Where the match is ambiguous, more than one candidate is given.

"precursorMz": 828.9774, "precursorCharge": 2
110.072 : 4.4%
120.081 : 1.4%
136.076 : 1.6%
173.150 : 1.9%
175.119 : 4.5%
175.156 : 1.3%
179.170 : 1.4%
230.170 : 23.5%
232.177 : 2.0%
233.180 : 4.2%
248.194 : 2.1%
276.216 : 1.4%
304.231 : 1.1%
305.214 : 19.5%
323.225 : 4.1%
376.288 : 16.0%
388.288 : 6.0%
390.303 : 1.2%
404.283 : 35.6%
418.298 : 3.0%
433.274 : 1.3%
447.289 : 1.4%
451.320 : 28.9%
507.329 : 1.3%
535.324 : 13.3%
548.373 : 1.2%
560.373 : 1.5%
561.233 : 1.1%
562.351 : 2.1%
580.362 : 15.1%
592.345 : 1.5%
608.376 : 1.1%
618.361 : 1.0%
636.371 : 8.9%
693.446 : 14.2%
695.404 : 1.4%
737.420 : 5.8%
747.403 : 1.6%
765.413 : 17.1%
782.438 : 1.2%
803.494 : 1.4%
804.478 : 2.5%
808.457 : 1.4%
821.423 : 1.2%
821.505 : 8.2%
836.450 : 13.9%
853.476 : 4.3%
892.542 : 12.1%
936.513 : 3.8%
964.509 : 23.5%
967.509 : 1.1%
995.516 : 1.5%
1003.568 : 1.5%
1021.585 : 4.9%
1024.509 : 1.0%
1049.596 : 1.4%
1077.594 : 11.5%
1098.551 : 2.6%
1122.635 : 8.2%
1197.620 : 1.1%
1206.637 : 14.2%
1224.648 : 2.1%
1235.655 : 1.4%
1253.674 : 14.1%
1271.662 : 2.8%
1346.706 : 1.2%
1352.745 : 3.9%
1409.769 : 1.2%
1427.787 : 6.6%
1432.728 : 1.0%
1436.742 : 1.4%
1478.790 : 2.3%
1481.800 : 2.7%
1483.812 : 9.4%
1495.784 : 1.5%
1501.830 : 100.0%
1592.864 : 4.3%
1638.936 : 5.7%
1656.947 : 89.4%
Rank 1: [TMTpro]-VMTEAQLEK[TMTpro]
Estimated probability: 99%
Modified residues: a TMTpro tag on the N-terminus and a TMTpro tag on K9
Chemical formula: C60[13C]14H127N13[15N]4O22S
Calculated mass: 1655.9413 Da
Error: -0.7 ppm
Share of listed intensity explained: 63%
Bonds covered: 8 of 8
Taxon: Python bivittatus
Residues whose order the peaks leave open: none
Marked peaks:
- y1, 451.320
- y2, 580.362
- y3, 693.446
- y4, 821.505
- y5, 892.542
- y6, 1021.585
- y7, 1122.635
- y8, 1253.674
- b1, 404.283
- b2, 535.324
- b3, 636.371
- b4, 765.413
- b5, 836.450
- b6, 964.509
- b7, 1077.594
- b8, 1206.637
- y2-H2O, 562.351
- y4-H2O, 803.494
- y4-NH3, 804.478
- y6-H2O, 1003.568
- y8-H2O, 1235.655
- b3-H2O, 618.361
- b4-H2O, 747.403
- a1, 376.288
- a2, 507.329
- a3, 608.376
- a4, 737.420
- a5, 808.457
- a6, 936.513
- a7, 1049.596
- prec, 1656.947
- tag ion, 305.214

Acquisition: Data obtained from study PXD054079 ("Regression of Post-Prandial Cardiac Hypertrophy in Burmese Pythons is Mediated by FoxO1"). The sample was taken from Python bivittatus. Digestion enzyme: trypsin. Spectrometer: Q Exactive HF-X. These are deconvoluted peaks, so an ion of higher charge, the precursor included, can appear at its 1+ m/z.